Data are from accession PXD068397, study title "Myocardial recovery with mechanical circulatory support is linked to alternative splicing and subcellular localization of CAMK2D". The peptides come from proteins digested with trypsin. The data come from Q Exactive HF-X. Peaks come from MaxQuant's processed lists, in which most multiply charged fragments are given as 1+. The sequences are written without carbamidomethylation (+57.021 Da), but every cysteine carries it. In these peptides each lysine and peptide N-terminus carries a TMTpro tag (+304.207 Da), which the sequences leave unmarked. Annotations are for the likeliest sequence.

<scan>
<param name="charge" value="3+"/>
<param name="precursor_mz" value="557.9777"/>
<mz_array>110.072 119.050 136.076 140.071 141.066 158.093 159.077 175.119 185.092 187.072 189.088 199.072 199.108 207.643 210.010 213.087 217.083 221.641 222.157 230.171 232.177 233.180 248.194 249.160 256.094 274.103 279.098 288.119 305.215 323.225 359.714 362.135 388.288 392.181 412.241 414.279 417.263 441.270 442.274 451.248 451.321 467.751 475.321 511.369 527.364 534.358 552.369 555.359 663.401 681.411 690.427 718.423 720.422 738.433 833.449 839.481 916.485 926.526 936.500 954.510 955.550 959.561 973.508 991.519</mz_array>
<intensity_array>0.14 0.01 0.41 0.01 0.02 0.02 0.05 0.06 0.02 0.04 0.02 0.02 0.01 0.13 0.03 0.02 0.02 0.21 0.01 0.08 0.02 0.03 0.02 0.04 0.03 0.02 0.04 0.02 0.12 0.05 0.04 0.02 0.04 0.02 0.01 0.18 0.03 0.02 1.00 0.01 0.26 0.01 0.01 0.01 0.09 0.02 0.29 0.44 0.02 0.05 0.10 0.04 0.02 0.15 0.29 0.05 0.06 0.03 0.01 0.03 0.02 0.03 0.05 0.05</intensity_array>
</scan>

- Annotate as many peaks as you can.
  imm H at 110.072, imm Y at 136.076, internal TG-18 at 141.066, internal TG at 159.077, internal GE at 187.072, internal DT-28 at 189.088, internal DT-18 at 199.072, internal DT at 217.083, b1^2 at 221.641, internal DTG-18 at 256.094, internal DTG at 274.103, internal YD at 279.098, internal TGE at 288.119, intact tag at 305.215, b3^2 at 359.714, internal LYD at 392.181, a1 at 414.279, b1 at 442.274, y1 at 451.321, b5^2 at 467.751, a2 at 527.364, y2-18 at 534.358, y2 at 552.369, b2 at 555.359, y3-18 at 663.401, y3 at 681.411, a3 at 690.427, b3 at 718.423, y4-18 at 720.422, y4 at 738.433, b4 at 833.449, y5 at 839.481, b5-18 at 916.485, y6-18 at 936.500, y6 at 954.510, b6-18 at 973.508, b6 at 991.519

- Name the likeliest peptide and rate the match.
  HLYDTGETK 0.99

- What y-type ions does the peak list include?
  y1, y2, y3, y4, y5 and y6.

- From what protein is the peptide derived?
  [F-actin]-monooxygenase MICAL3 (MICAL3, Q7RTP6), residues 486 to 494.

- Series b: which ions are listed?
  b1, b2, b3, b4, b5 and b6.